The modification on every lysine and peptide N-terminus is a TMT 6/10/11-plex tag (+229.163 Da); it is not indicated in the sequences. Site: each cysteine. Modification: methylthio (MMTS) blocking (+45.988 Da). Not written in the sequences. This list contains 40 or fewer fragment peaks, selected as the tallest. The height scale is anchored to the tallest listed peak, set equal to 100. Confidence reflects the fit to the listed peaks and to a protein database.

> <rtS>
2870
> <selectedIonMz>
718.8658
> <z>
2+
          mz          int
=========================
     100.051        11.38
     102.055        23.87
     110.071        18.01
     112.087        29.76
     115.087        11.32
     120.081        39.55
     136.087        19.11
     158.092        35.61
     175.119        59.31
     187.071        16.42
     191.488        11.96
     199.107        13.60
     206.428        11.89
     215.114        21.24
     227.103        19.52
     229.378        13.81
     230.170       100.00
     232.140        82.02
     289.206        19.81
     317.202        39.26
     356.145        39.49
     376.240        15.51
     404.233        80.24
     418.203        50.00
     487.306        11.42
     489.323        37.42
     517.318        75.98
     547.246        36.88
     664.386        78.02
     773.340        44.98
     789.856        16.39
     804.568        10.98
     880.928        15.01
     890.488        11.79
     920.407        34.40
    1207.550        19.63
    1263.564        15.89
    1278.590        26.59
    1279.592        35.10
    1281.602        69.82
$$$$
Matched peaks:
- y1, 175.119
- y2, 232.140
- y4, 418.203
- y5, 547.246
- y7, 773.340
- y8, 920.407
- b1, 317.202
- b2, 404.233
- b3, 517.318
- b4, 664.386
- b6, 890.488
- y1-NH3, 158.092
- y2-NH3, 215.114
- a1, 289.206
- a2, 376.240
- a3, 489.323
- int. EG, 187.071
- int. PE-CO, 199.107
- int. PE, 227.103
- int. PEE, 356.145
- immonium E, 102.055
- immonium R-NH3, 112.087
- immonium F, 120.081
- tag ion, 230.170
First choice: SSIFPEEGEGR [99%]
Mass error: +1.7 ppm; Bond coverage: 8 of 10; Source protein: Complement factor H (LOC100340175, A0A5F9DPA3); Position in protein: 883-893; Organism: Oryctolagus cuniculus; Neutral mass: 1435.717 Da; Residues whose order the peaks leave open: P5-E6, G8-E9

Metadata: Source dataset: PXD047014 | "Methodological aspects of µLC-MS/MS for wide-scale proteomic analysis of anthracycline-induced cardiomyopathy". The sample was prepared from Oryctolagus cuniculus. Sample conditions: strain: New Zealand White; material: left ventricular myocardium; tmt channels: daunorubicin-treated and saline control, 3 animals each. The protease here was trypsin. Instrument = Q Exactive; fragmentation = HCD.